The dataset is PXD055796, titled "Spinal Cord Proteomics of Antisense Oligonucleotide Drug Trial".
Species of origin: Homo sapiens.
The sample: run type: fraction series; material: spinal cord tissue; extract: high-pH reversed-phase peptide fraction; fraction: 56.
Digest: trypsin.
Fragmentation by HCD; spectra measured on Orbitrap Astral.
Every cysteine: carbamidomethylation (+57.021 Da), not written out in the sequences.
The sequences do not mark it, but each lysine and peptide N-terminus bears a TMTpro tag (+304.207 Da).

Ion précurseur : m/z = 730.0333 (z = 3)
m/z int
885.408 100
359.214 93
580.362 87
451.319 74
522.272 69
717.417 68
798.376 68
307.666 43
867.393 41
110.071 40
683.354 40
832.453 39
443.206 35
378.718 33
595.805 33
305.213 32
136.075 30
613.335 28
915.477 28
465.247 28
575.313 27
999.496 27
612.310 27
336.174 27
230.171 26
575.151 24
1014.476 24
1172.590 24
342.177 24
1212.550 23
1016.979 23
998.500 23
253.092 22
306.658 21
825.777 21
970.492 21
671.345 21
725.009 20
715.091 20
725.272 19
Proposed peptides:
1. CFADSLEQTN[Deamidated]HEK	98%
Mods: deamidation on N10
Molecular formula: C81[13C]14H148N20[15N]4O32S
Error: +0.8 ppm
Share of listed intensity explained: 67%
Backbone bonds with an ion: 10 of 12
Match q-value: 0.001
Source protein: Reticulon-4 (RTN4, Q9NQC3)
Protein positions: 424-436
Species: Homo sapiens
Neutral mass: 2187.078 Da
Assignments: H immonium (110.07), int N[Deamidated]H (253.09), cleaved tag (305.21), y3(2+) (359.21), y1 (451.32), b1 (465.25), y6-H2O(2+) (522.27), y2 (580.36), y7(2+) (595.81), b2 (612.31), b3 (683.35), y3 (717.42), b4 (798.38), y4 (832.45), b5-H2O (867.39), b5 (885.41), y5-H2O (915.48), a6 (970.49), b6 (998.50), b6+i (999.50), y7-H2O (1172.59)